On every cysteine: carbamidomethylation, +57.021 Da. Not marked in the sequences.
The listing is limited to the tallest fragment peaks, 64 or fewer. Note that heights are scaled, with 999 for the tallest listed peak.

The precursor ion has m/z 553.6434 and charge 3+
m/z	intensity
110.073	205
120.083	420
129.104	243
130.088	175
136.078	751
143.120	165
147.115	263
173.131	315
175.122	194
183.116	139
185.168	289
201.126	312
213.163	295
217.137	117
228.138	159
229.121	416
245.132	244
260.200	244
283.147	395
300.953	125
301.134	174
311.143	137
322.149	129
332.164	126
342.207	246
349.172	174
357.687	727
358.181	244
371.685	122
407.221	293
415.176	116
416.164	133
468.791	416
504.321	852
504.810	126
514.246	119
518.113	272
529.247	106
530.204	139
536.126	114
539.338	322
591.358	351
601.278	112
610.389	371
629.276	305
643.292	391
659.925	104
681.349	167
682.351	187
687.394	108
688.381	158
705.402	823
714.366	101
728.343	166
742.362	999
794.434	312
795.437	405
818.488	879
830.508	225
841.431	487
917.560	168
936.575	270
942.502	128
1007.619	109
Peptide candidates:
  IDYHNVVINSPFIK (almost certain)
Molecular formula: C78H119N19O21
Calculated monoisotopic mass: 1657.8828 Da
Bonds covered: 10 of 13
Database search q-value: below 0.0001
Residues whose order the peaks leave open: I1-D2, Y3-H4, P11-F12
Annotated peaks:
- 147.115: y1+ +K
- 260.200: y2+ +I
- 504.321: y4+ +PF
- 591.358: y5+ +S
- 705.402: y6+ +N
- 818.488: y7+ +I
- 917.560: y8+ +V
- 229.121: b2+ +ID
- 529.247: b4+ +YH
- 643.292: b5+ +N
- 322.149: b5++
- 742.362: b6+ +V
- 371.685: b6++
- 841.431: b7+ +V
- 129.104: y1-H2O+
- 130.088: y1-NH3+
- 687.394: y6-H2O+
- 688.381: y6-NH3+
- 201.126: a2+
- 714.366: a6+
- 185.168: internal VI-CO
- 213.163: internal VI
- 217.137: internal PF-CO
- 228.138: internal IN
- 245.132: internal PF
- 301.134: internal YH
- 332.164: internal SPF
- 415.176: internal YHN
- 416.164: internal DYH
- 514.246: internal YHNV
- 530.204: internal DYHN
- 110.073: Imm-H
- 120.083: Imm-F
- 136.078: Imm-Y

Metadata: Cleaved with trypsin. MS/MS on Q Exactive HF-X, fragmentation by HCD.